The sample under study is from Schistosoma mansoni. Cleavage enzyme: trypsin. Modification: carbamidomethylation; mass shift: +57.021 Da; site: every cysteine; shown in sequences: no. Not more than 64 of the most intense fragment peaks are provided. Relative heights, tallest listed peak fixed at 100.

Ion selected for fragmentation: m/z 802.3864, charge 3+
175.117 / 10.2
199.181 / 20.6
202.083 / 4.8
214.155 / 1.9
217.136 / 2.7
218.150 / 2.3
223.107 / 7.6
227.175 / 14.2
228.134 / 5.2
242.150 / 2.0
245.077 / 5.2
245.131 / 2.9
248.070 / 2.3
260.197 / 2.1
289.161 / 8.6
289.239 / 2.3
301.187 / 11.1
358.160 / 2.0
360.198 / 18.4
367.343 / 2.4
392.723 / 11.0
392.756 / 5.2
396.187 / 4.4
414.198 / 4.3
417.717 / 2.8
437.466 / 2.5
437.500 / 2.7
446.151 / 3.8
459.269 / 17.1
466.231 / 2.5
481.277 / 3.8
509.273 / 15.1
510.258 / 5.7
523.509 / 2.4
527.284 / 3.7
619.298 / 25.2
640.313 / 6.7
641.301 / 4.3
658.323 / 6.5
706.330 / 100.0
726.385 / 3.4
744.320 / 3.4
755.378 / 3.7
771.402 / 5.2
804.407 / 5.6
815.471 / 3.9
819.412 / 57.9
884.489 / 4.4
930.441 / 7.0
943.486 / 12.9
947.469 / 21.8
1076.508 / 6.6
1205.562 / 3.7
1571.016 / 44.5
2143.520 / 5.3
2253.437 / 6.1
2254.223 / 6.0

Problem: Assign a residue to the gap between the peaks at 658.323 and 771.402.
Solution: Subtraction gives 113.079, which matches the residue mass of leucine or isoleucine (L/I) (113.084).

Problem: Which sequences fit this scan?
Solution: EGLNIMLISNDEEQLSCVANR
Estimated probability: 99%
Competing matches: none

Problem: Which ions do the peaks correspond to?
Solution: y6 706.330 | y7 819.412 | y5 619.298 | y8 947.469 | internal LI-CO 199.181 | y3 360.198 | y4 459.269 | b5-H2O 509.273 | internal LI 227.175 | y1 175.117 | y2 289.161 | y8-NH3 930.441 | b6-H2O 640.313 | y9 1076.508 | b6 658.323 | b5-NH3 510.258 | internal DE 245.077 | internal LN 228.134 | b7 771.402 | internal SN 202.083 | b8 884.489 | b4-H2O 396.187 | b6-NH3 641.301 | b4 414.198 | internal SNDE 446.151 | b5 527.284 | y10 1205.562 | internal IM 245.131 | internal IM-CO 217.136 | internal SC 248.070 | internal QL 242.150 | internal QL-CO 214.155